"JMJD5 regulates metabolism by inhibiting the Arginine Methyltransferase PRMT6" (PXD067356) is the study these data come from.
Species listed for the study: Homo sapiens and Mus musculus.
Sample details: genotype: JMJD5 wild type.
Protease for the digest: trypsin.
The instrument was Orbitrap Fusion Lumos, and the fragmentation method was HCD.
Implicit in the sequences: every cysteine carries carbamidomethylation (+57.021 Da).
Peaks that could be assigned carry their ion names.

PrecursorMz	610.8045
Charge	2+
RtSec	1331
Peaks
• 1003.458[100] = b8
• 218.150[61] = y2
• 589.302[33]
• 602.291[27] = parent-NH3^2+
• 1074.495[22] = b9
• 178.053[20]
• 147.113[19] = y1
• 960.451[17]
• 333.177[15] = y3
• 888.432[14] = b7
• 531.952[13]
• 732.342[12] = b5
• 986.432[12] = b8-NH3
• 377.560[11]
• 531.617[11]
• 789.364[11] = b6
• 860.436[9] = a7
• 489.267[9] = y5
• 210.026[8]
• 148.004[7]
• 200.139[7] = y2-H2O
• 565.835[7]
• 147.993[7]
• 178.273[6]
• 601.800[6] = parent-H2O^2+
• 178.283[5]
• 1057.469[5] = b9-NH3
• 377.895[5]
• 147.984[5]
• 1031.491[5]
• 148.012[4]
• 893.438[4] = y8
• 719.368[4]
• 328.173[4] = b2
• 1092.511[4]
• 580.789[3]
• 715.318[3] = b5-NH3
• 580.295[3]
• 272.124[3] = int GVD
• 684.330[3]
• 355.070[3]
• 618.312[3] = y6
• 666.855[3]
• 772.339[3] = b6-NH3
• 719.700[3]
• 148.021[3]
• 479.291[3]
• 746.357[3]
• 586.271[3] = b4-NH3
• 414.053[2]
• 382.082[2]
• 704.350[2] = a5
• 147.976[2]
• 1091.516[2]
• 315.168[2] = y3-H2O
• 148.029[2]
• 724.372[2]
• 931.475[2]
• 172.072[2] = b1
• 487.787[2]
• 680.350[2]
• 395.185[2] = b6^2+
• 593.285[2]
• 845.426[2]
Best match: (+43.01)-QRFQEGVDAK
Match probability: 0.80
Neutral mass: 1219.594 Da